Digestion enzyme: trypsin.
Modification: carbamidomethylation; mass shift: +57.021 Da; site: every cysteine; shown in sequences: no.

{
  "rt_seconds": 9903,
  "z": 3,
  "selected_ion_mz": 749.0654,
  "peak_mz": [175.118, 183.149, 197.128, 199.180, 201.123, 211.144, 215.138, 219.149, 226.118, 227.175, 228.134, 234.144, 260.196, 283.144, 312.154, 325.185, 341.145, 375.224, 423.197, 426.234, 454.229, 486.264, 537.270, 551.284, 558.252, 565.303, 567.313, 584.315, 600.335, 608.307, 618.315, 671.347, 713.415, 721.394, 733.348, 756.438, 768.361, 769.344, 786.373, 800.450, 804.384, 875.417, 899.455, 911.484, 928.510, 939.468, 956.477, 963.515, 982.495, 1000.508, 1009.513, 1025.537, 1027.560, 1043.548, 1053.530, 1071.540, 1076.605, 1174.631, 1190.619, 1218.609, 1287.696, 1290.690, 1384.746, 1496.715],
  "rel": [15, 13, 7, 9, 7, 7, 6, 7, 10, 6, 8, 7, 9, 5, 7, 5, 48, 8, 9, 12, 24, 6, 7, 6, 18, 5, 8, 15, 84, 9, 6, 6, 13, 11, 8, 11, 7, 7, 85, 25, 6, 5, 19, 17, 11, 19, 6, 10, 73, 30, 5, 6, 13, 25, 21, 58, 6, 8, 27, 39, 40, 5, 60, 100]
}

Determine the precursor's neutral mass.
(m/z − 1.00728) × 3 = 2244.174 Da.

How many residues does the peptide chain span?
Its length is 20 residues.

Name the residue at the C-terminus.
K (lysine).

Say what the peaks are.
183.149	int. LP-CO
197.128	int. LT-H2O
201.123	int. SL
211.144	int. LP
215.138	int. LT
226.118	int. PQ
228.134	int. LN
260.196	y2
341.145	int. PQD
375.224	y3
426.234	int. QSLP
454.229	int. LPQD
584.315	b5
600.335	y5
671.347	b6
713.415	y6
768.361	b7-H2O
769.344	b7-NH3
786.373	b7
800.450	y7
899.455	b8
911.484	y8-NH3
928.510	y8
982.495	b9-H2O
1000.508	b9
1043.548	a10
1053.530	b10-H2O
1071.540	b10
1190.619	a11
1218.609	b11

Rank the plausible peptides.
RLNAESDLTAFVQSLPQDIK [near certain]

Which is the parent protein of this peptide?
Transforming growth factor-beta-induced protein ig-h3 (A0A3Q0KT37), residues 227 to 246.

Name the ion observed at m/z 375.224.
The m/z 375.224 peak is y3, meaning the last 3 residues (DIK), charge 1+.

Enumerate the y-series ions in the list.
y2, y3, y5, y6, y7 and y8.